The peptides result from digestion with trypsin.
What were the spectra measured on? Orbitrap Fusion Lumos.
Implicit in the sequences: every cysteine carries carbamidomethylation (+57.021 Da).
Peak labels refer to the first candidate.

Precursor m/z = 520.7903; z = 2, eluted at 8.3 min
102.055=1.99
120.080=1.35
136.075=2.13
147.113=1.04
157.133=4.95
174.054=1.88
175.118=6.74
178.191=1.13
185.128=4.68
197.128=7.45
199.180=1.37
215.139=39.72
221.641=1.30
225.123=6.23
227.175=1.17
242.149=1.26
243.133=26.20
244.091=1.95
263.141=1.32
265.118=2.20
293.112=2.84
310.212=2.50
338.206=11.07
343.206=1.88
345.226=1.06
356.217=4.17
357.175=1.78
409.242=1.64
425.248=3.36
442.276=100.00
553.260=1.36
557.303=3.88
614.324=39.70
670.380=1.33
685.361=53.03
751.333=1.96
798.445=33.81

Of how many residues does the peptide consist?
Residue count: 10.

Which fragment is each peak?
ion	m/z
y1	175.12
y3	345.23
y4	442.28
y5	557.30
y6	614.32
y7	685.36
y8	798.45
b2	243.13
b3	356.22
y4-NH3	425.25
b2-H2O	225.12
b3-H2O	338.21
b4-H2O	409.24
a1	102.06
a2	215.14
int. LA-CO	157.13
int. LA	185.13
int. LL-CO	199.18
int. LL	227.18
int. LAG	242.15
int. AGD	244.09
int. LAGD	357.18

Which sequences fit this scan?
* ELLAGDPAVR, almost certain, 99%